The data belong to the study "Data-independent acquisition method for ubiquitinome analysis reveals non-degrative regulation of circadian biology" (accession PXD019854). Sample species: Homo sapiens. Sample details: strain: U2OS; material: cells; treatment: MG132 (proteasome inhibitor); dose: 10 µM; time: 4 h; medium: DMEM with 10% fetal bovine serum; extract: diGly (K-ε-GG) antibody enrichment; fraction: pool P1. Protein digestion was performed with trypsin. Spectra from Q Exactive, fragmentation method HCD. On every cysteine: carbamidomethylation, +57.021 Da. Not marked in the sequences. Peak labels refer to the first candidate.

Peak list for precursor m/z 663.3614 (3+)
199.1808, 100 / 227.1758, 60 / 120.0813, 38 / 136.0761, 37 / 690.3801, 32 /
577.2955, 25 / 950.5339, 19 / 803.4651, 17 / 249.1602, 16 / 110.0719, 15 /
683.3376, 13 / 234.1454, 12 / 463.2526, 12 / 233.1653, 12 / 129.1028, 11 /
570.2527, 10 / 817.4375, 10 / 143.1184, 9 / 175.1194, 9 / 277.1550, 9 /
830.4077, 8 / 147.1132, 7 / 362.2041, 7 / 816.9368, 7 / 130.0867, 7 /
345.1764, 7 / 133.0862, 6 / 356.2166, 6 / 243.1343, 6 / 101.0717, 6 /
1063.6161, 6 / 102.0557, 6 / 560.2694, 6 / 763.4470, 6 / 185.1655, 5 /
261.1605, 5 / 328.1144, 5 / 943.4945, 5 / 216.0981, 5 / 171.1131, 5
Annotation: y1+ (147.1132); y2+ (234.1454); y3+ (362.2041); y4+ (463.2526); y5+ (577.2955); y6+ (690.3801); y7+ (803.4651); y8+ (950.5339); y9+ (1063.6161); y13++ (816.9368); b2+ (227.1758); b3+ (356.2166); y1-H2O+ (129.1028); y1-NH3+ (130.0867); y3-NH3+ (345.1764); y5-NH3+ (560.2694); a2+ (199.1808); internal NT (216.0981); internal LF-CO (233.1653); internal LE (243.1343); internal LF (261.1605); internal PDD (328.1144); internal PDDK(gg) (570.2527); internal PDDK(gg)L (683.3376); internal PDDK(gg)LF (830.4077); imm Q (101.0717); imm E (102.0557); imm F (120.0813); y13++ M+1 (817.4375)
Likeliest peptide: LLEPDDK(gg)LFILNTQSK [0.99]
Modified residues: a diglycine remnant of ubiquitin on K7; Elemental formula: C89H146N22O29; Monoisotopic mass: 1987.0626 Da; Precursor error: -0.1 ppm; Cleavages seen: 11 of 15; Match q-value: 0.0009; Source protein: Phospholipid-transporting ATPase VD (ATP10D, Q9P241); Position in protein: 936-951; Taxon: Homo sapiens; Precursor neutral mass: 1987.062 Da